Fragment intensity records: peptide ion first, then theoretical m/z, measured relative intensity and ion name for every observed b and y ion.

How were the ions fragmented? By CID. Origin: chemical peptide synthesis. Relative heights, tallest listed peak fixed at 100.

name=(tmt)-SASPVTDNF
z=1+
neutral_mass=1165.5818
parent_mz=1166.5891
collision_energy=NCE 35
# m/z | INTENSITY [%] | Ion
388.239 | 7 | b2
475.271 | 21 | b3
572.324 | 1 | b4
671.393 | 22 | b5
692.325 | 9 | y6
772.440 | 12 | b6
779.357 | 3 | y7
887.467 | 100 | b7
1001.510 | 28 | b8

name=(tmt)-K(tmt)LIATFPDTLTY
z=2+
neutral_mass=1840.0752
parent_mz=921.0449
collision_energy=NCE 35
# m/z | INTENSITY [%] | Ion
566.878 | 44 | b6++
587.428 | 7 | b1
615.405 | 3 | b7++
672.918 | 100 | b8++
700.512 | 8 | b2
709.340 | 35 | y6
723.442 | 65 | b9++
779.984 | 93 | b10++
813.596 | 19 | b3
830.508 | 97 | b11++
856.409 | 15 | y7
884.633 | 21 | b4
957.456 | 4 | y8
985.681 | 27 | b5
1028.494 | 3 | y9
1132.749 | 73 | b6
1344.829 | 5 | b8
1445.877 | 4 | b9
1558.961 | 4 | b10

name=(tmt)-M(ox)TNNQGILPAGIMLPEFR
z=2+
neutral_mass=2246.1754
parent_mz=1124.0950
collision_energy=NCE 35
# m/z | INTENSITY [%] | Ion
322.187 | 10 | y2
377.206 | 10 | b1
478.253 | 4 | b2
548.283 | 56 | y4
565.805 | 4 | y10++
592.296 | 4 | b3
622.347 | 2 | y11++
661.367 | 19 | y5
678.889 | 2 | y12++
706.339 | 10 | b4
707.400 | 10 | y13++
771.429 | 8 | y14++
792.407 | 29 | y6
828.451 | 6 | y15++
834.398 | 19 | b5
885.472 | 8 | y16++
891.419 | 17 | b6
905.491 | 15 | y7
935.996 | 12 | y17++
962.513 | 35 | y8
1004.503 | 65 | b7
1033.550 | 17 | y9
1130.603 | 100 | y10
1214.640 | 4 | b9
1243.687 | 71 | y11
1285.677 | 17 | b10
1342.699 | 10 | b11
1356.771 | 10 | y12
1413.792 | 33 | y13
1455.783 | 12 | b12
1541.851 | 12 | y14
1586.823 | 10 | b13
1655.894 | 10 | y15
1699.907 | 17 | b14
1769.937 | 8 | y16
1870.984 | 21 | y17
1926.003 | 4 | b16

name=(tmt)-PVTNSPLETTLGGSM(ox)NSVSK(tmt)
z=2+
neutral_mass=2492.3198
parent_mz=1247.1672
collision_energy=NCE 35
# m/z | INTENSITY [%] | Ion
463.308 | 50 | y2
641.382 | 50 | b4
728.414 | 75 | b5
938.551 | 25 | b7
1054.540 | 25 | y8
1067.593 | 100 | b8
1111.562 | 50 | y9
1168.641 | 75 | b9
1224.646 | 50 | y10
1269.689 | 25 | b10
1325.693 | 25 | y11
1382.773 | 75 | b11
1426.741 | 50 | y12
1439.794 | 25 | b12
1765.920 | 50 | y15

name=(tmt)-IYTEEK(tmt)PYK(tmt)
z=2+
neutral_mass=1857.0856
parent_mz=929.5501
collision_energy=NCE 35
# m/z | INTENSITY [%] | Ion
343.254 | 17 | b1
376.276 | 17 | y1
497.328 | 30 | y4++
506.318 | 16 | b2
539.339 | 7 | y2
561.850 | 17 | y5++
607.365 | 10 | b3
611.858 | 5 | b6++
626.371 | 20 | y6++
636.392 | 100 | y3
676.895 | 9 | y7++
736.408 | 28 | b4
741.916 | 8 | b8++
758.427 | 26 | y8++
865.450 | 62 | b5
993.650 | 50 | y4
1122.692 | 24 | y5
1222.708 | 81 | b6
1251.735 | 15 | y6
1319.761 | 3 | b7
1352.783 | 36 | y7
1482.824 | 21 | b8
1515.846 | 52 | y8

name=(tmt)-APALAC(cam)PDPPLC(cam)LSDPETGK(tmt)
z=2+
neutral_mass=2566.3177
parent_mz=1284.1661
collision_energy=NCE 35
# m/z | INTENSITY [%] | Ion
433.297 | 1 | y2
469.297 | 4 | b3
534.345 | 5 | y3
582.381 | 8 | b4
653.418 | 11 | b5
760.440 | 61 | y5
771.905 | 4 | y12++
813.449 | 15 | b6
875.467 | 2 | y6
957.961 | 1 | y15++
962.499 | 4 | y7
1025.529 | 100 | b8
1075.583 | 2 | y8
1134.066 | 4 | y19++
1219.634 | 2 | b10
1235.614 | 4 | y9
1332.718 | 1 | b11
1348.698 | 2 | y10
1445.751 | 2 | y11
1542.803 | 91 | y12
1605.833 | 1 | b13
1692.865 | 1 | b14
1754.883 | 8 | y14
1807.892 | 18 | b15
1914.914 | 2 | y15
1985.951 | 2 | y16

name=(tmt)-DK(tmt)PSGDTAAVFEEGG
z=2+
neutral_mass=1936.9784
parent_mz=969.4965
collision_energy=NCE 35
# m/z | INTENSITY [%] | Ion
345.197 | 13 | b1
538.214 | 3 | y5
580.322 | 7 | b7++
615.840 | 27 | b8++
637.283 | 21 | y6
651.359 | 38 | b9++
700.893 | 100 | b10++
702.455 | 18 | b2
708.320 | 11 | y7
774.427 | 41 | b11++
797.402 | 2 | y14++
838.948 | 81 | b12++
880.405 | 9 | y9
886.540 | 4 | b4
903.470 | 91 | b13++
931.980 | 27 | b14++
943.561 | 3 | b5
1058.588 | 23 | b6
1159.636 | 2 | b7
1230.673 | 8 | b8
1236.538 | 3 | y13
1301.710 | 10 | b9
1400.779 | 16 | b10
1547.847 | 2 | b11
1593.796 | 7 | y14

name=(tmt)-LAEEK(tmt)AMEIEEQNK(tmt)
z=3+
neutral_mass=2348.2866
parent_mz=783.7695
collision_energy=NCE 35
# m/z | INTENSITY [%] | Ion
343.254 | 9 | b1
376.276 | 11 | y1
414.291 | 6 | b2
490.319 | 15 | y2
515.321 | 13 | b5++
543.334 | 12 | b3
550.839 | 17 | b6++
559.798 | 1 | y7++
616.360 | 20 | b7++
618.377 | 21 | y3
625.318 | 1 | y8++
672.377 | 11 | b4
680.881 | 100 | b8++
737.423 | 26 | b9++
747.420 | 25 | y4
801.944 | 46 | b10++
839.466 | 19 | y10++
866.466 | 39 | b11++
876.462 | 26 | y5
903.987 | 21 | y11++
930.495 | 23 | b12++
968.509 | 11 | y12++
987.516 | 22 | b13++
989.547 | 24 | y6
1004.027 | 38 | y13++
1029.635 | 2 | b5
1100.672 | 6 | b6
1118.589 | 11 | y7
1231.712 | 3 | b7
1249.630 | 7 | y8
1320.667 | 6 | y9
1360.755 | 3 | b8
1473.839 | 2 | b9
1602.881 | 2 | b10
1731.924 | 1 | b11

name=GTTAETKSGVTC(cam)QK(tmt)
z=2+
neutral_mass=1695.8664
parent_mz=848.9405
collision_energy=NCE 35
# m/z | INTENSITY [%] | Ion
331.161 | 5 | b4
345.177 | 8 | b7++
376.276 | 28 | y1
417.204 | 6 | b9++
460.204 | 12 | b5
504.334 | 11 | y2
517.262 | 6 | b11++
561.251 | 22 | b6
619.342 | 4 | y9++
661.306 | 19 | b13++
664.365 | 3 | y3
683.864 | 8 | y10++
689.346 | 11 | b7
719.382 | 4 | y11++
765.413 | 11 | y4
769.906 | 20 | y12++
776.378 | 8 | b8
820.430 | 100 | y13++
833.400 | 5 | b9
864.481 | 2 | y5
921.503 | 1 | y6
932.468 | 7 | b10
1008.535 | 7 | y7
1136.630 | 11 | y8
1193.547 | 15 | b12
1237.677 | 8 | y9
1321.605 | 16 | b13
1366.720 | 4 | y10
1437.757 | 1 | y11
1538.805 | 23 | y12

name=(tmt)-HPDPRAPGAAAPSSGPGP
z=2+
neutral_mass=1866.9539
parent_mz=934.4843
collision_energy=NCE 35
# m/z | INTENSITY [%] | Ion
367.229 | 11 | b1
579.309 | 69 | b3
598.283 | 2 | y7
727.889 | 1 | b13++
751.373 | 1 | y17++
771.405 | 1 | b14++
799.915 | 4 | b15++
848.442 | 1 | b16++
868.416 | 2 | y11
876.953 | 14 | b17++
903.500 | 4 | b6
965.469 | 1 | y12
1192.607 | 2 | y14
1270.685 | 3 | b11
1289.660 | 100 | y15
1501.739 | 4 | y17
1598.824 | 1 | b15

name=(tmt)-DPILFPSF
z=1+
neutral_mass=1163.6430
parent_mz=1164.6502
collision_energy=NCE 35
# m/z | INTENSITY [%] | Ion
345.197 | 5 | b1
442.250 | 3 | b2
497.239 | 1 | y4
555.334 | 15 | b3
668.418 | 48 | b4
815.486 | 100 | b5
820.460 | 8 | y7
912.539 | 2 | b6
999.571 | 11 | b7

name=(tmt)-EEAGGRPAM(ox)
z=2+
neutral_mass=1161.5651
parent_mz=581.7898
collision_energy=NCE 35
# m/z | INTENSITY [%] | Ion
166.053 | 3 | y1
237.090 | 4 | y2
334.143 | 25 | y3
359.213 | 27 | b1
402.687 | 3 | y8++
415.222 | 100 | b6++
463.748 | 5 | b7++
488.255 | 46 | b2
490.244 | 6 | y4
499.267 | 76 | b8++
547.266 | 4 | y5
559.292 | 28 | b3
604.287 | 11 | y6
616.314 | 10 | b4
673.335 | 11 | b5
675.324 | 31 | y7
804.367 | 24 | y8
829.437 | 20 | b6
926.489 | 1 | b7
997.526 | 5 | b8

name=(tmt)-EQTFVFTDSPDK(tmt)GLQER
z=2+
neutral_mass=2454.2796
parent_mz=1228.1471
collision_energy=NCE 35
# m/z | INTENSITY [%] | Ion
359.213 | 2 | b1
487.271 | 5 | b2
588.319 | 8 | b3
602.326 | 4 | y5
629.851 | 3 | y9++
735.387 | 20 | b4
811.423 | 1 | y12++
834.456 | 24 | b5
934.491 | 2 | y14++
959.584 | 87 | y6
981.524 | 15 | b6
985.015 | 2 | y15++
1012.541 | 2 | b14++
1049.044 | 8 | y16++
1074.610 | 14 | y7
1076.570 | 3 | b15++
1082.572 | 6 | b7
1141.091 | 8 | b16++
1171.663 | 10 | y8
1197.599 | 100 | b8
1258.695 | 90 | y9
1284.631 | 6 | b9
1373.722 | 7 | y10
1474.770 | 10 | y11
1496.711 | 40 | b11
1621.838 | 15 | y12
1720.907 | 5 | y13
1853.969 | 3 | b12
1867.975 | 4 | y14
1969.023 | 2 | y15

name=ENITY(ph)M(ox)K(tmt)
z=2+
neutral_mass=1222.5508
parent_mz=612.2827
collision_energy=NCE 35
# m/z | INTENSITY [%] | Ion
244.093 | 4 | b2
357.177 | 21 | b3
376.276 | 26 | y1
434.198 | 100 | y4++
458.225 | 4 | b4
490.740 | 34 | y5++
523.311 | 76 | y2
547.761 | 20 | y6++
701.254 | 5 | b5
766.341 | 35 | y3
848.290 | 5 | b6
867.388 | 34 | y4
980.473 | 4 | y5